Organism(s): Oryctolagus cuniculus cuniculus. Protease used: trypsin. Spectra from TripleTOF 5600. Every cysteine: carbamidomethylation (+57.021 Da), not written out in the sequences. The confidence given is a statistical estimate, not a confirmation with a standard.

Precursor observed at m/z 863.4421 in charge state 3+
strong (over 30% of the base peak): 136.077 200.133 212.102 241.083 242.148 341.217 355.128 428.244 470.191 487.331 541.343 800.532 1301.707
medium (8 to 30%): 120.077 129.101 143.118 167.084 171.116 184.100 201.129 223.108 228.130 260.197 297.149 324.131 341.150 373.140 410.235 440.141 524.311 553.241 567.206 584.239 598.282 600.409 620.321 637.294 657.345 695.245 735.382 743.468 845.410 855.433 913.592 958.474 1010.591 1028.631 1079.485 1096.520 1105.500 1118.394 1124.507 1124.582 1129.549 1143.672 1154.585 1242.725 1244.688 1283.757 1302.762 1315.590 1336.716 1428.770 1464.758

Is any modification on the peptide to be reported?
No reportable modification.

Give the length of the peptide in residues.
23 amino acid residues.

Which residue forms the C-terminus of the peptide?
K, lysine.

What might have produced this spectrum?
GLLQENPNEEYGTDDLSLLNLLK (very strong, 99%)

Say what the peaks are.
y7 800.532, y4 487.331, imm. Y 136.077, internal LLN 341.217, internal PNEE 470.191, y12 1301.707, y1-H2O 129.101, b2 171.116, y2 260.197, y5 600.409, a2 143.118, b7-NH3 735.382, y10 1143.672, y9 1028.631, b10 1124.507, y17-H2O++ 958.474, y8 913.592, a10 1096.520, y11 1244.688

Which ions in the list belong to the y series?
y2, y4, y5, y7, y8, y9, y10, y11 and y12.